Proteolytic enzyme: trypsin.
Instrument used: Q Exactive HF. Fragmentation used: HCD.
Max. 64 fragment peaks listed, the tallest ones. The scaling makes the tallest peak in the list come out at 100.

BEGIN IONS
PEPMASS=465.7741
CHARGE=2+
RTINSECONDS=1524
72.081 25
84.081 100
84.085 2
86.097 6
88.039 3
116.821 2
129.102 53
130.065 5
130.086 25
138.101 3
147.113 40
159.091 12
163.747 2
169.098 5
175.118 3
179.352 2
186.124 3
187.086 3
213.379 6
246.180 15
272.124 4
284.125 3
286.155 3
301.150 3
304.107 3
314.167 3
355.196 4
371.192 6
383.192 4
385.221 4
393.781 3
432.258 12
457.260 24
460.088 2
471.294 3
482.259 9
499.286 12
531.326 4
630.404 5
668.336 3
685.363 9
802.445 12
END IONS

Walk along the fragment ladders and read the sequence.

The neutral mass of the precursor (m/z 465.7741, 2+) is 929.534 Da.

y series | from C-terminus | start H2O + H+ (19.018):
y1 147.113: +128.095 = K
y2 246.180: +99.067 = V
y3 432.258: +186.078 = W
y4 531.326: +99.068 = V
y5 630.404: +99.078 = V
y7 802.445: +172.041 = a gap consistent with D + G
Last y ion to whole peptide (MH+): 128.10 = K

Stepping through the b ions from the N-terminus, beginning from a proton (1.007):
b2 186.124: +185.117 = a gap consistent with G + K
b3 301.150: +115.026 = D
b5 499.286: +198.136 = perhaps V + V
b6 685.363: +186.077 = W
Subtracting water and the last b ion from MH+: 227.17 = a gap consistent with K + V

From b 186.124, y 802.445 and the neutral mass: 57.02 = G

The sequence assigned to this spectrum is KGDVVWVK, and its computed mass is 929.533 Da.

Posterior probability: 99%
Peak identities:
72.081	imm. V
84.081	imm. K-17
88.039	imm. D
129.102	y1-18
130.086	y1-17
147.113	y1
159.091	imm. W
169.098	b2-17
186.124	b2
246.180	y2
272.124	internal-GDV
284.125	b3-17
286.155	internal-VW
301.150	b3
371.192	internal-GDVV
383.192	b4-17
385.221	internal-VVW
432.258	y3
457.260	prec-17^2
471.294	a5
482.259	b5-17
499.286	b5
531.326	y4
630.404	y5
668.336	b6-17
685.363	b6
802.445	y7